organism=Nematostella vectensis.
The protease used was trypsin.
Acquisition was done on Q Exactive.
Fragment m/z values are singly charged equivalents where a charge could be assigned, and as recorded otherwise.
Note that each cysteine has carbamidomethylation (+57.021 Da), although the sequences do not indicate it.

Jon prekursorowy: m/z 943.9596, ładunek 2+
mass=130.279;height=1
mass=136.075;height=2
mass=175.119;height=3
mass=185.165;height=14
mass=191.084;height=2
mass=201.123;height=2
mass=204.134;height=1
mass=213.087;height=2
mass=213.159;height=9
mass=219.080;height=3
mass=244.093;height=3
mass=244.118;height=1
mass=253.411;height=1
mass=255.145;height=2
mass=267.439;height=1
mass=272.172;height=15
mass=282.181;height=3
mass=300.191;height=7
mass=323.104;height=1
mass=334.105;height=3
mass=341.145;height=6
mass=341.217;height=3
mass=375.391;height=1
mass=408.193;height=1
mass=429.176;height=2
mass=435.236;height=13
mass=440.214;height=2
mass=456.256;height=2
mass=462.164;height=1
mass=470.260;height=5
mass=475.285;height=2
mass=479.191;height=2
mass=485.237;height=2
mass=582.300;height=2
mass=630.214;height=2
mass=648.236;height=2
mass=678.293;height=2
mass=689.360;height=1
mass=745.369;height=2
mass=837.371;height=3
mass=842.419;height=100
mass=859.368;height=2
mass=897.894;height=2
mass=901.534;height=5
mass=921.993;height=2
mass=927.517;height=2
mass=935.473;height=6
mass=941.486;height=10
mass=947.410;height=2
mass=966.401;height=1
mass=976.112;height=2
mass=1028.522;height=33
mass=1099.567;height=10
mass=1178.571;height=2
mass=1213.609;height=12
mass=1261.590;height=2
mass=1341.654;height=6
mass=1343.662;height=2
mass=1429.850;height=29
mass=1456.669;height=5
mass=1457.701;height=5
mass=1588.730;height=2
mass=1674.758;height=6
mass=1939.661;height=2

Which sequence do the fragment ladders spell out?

With m/z 943.9596 and charge 2+, the precursor has a neutral mass of 1885.905 Da.

Stepping through the y ions from the C-terminus, beginning from water plus a proton (19.018):
y1 175.119: +156.101 = R
y2 272.172: +97.053 = P
y3 435.236: +163.064 = Y
y4 582.300: +147.064 = F
y5 745.369: +163.069 = Y
y6 842.419: +97.050 = P
y7 941.486: +99.067 = V
y8 1028.522: +87.036 = S
y9 1099.567: +71.045 = A
y10 1213.609: +114.042 = N
y11 1341.654: +128.045 = Q
y12 1456.669: +115.015 = D
y14 1674.758: +218.089 = tentatively A + F, or A + M(+15.99), or M + S, order unknown
Going from the last y ion to the whole peptide (MH+): 212.15 = tentatively L/I + V, order unknown

In the b series, reading runs from the N-terminus and begins at a proton (1.007):
b2 213.159: +212.152 = tentatively L/I + V, order unknown
b3 300.191: +87.032 = S

Across the two ladders, b 300.191 to the complement of y 1456.669: 131.06 = M

What the steps support is <gap 212.152>SMDQNASVPYFYPR; they leave the rest open.

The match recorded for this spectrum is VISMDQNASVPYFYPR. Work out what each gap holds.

212.152: VI, 212.152 by calculation
Whole peptide: calculated 1885.903 Da, measured 1885.905.

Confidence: 99%
Matched peaks: y6 = 842.419, y8 = 1028.522, y2 = 272.172, a2 = 185.165, y3 = 435.236, y10 = 1213.609, y9 = 1099.567, y7 = 941.486, b2 = 213.159, b3 = 300.191, y11 = 1341.654, y14 = 1674.758, y12 = 1456.669, b3-18 = 282.181, y1 = 175.119, internal-SMD = 334.105, internal-DQ = 244.093, internal-SM = 219.080, y4 = 582.300, y5 = 745.369, internal-IS = 201.123, imm Y = 136.075, y2-17 = 255.145, internal-DQNA = 429.176, internal-SM-28 = 191.084, internal-PYF = 408.193, internal-SMDQ = 462.164